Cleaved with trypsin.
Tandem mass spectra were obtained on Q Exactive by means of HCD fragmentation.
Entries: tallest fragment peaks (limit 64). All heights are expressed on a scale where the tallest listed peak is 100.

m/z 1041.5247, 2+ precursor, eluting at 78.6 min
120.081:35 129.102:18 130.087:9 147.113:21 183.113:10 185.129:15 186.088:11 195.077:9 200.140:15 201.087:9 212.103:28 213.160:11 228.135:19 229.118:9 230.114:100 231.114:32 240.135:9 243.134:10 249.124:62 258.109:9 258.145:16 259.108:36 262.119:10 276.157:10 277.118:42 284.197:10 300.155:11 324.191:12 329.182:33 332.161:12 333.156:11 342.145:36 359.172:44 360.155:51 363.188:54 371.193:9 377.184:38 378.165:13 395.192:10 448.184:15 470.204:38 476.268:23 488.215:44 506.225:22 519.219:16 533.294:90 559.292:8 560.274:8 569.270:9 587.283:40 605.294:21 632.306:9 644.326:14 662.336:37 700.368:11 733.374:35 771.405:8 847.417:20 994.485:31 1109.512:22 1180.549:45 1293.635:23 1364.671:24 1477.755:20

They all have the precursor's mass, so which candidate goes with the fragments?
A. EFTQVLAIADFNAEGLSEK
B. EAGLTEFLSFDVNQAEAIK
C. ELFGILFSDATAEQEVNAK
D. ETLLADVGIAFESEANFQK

Chosen: A (EFTQVLAIADFNAEGLSEK).

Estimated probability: 0.99
Fragment annotation: 147.113 is y1, 276.157 is y2, 363.188 is y3, 476.268 is y4, 533.294 is y5, 662.336 is y6, 733.374 is y7, 847.417 is y8, 994.485 is y9, 1109.512 is y10, 1180.549 is y11, 1293.635 is y12, 1364.671 is y13, 1477.755 is y14, 277.118 is b2, 378.165 is b3, 506.225 is b4, 605.294 is b5, 129.102 is y1-H2O, 130.087 is y1-NH3, 258.145 is y2-H2O, 644.326 is y6-H2O, 259.108 is b2-H2O, 360.155 is b3-H2O, 488.215 is b4-H2O, 587.283 is b5-H2O, 700.368 is b6-H2O, 771.405 is b7-H2O, 249.124 is a2, 185.129 is internal LA, 186.088 is internal NA, 200.140 is internal QV-CO, 201.087 is internal AE, 212.103 is internal TQ-H2O, 213.160 is internal VL, 228.135 is internal QV, 230.114 is internal TQ, 258.109 is internal AEG, 262.119 is internal FN, 284.197 is internal VLA, 300.155 is internal IAD, 329.182 is internal TQV, 333.156 is internal FNA, 359.172 is internal FTQ-H2O, 371.193 is internal AIAD, 377.184 is internal FTQ, 448.184 is internal ADFN, 120.081 is Imm-F